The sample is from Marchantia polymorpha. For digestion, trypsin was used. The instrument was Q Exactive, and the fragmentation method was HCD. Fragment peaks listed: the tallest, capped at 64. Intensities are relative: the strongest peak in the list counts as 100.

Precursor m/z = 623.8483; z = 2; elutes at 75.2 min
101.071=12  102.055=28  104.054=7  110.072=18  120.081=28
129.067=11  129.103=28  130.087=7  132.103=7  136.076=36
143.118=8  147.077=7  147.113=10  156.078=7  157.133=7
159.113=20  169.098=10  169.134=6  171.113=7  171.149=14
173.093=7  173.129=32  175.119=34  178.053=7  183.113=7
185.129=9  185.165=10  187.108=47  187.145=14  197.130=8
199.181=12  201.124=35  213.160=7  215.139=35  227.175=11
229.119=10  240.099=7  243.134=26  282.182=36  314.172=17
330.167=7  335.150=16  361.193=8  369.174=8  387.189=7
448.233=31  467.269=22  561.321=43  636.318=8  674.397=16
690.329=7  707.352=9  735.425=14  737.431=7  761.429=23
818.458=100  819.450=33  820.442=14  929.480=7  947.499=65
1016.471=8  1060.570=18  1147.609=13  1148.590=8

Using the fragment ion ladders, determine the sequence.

With a charge of 2+, the precursor at m/z 623.8483 amounts to 1245.682 Da as a neutral molecule.

y ladder, starting at 19.018 for water plus a proton, read from the C-terminus:
y1 175.119: +156.101 = R
y2 335.150: +160.031 = C(+57.02)
y3 448.233: +113.083 = L/I
y4 561.321: +113.088 = L/I
y5 674.397: +113.076 = L/I
y6 761.429: +87.032 = S
y7 818.458: +57.029 = G
y8 947.499: +129.041 = E
y9 1060.570: +113.071 = L/I
y10 1147.609: +87.039 = S
Gap between the last y ion and the whole peptide (MH+): 99.08 = V

The matching peptide is VSLEGSIILC[Carbamidomethyl]R; 1245.675 Da is its calculated mass. Caveat: nothing in these steps tells L from I.

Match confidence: 0.99
Annotated peaks:
- 102.055: immonium E
- 159.113: a2
- 169.098: b2-H2O
- 173.129: internal-SL-CO
- 175.119: y1
- 183.113: internal-SL-H2O
- 187.108: b2
- 199.181: internal-II-CO
- 201.124: internal-SL
- 215.139: internal-LE-CO
- 227.175: internal-II
- 243.134: internal-LE
- 282.182: b3-H2O
- 330.167: internal-SLE
- 335.150: y2
- 387.189: internal-SLEG
- 448.233: y3
- 561.321: y4
- 674.397: y5
- 761.429: y6
- 818.458: y7
- 929.480: y8-H2O
- 947.499: y8
- 1060.570: y9
- 1147.609: y10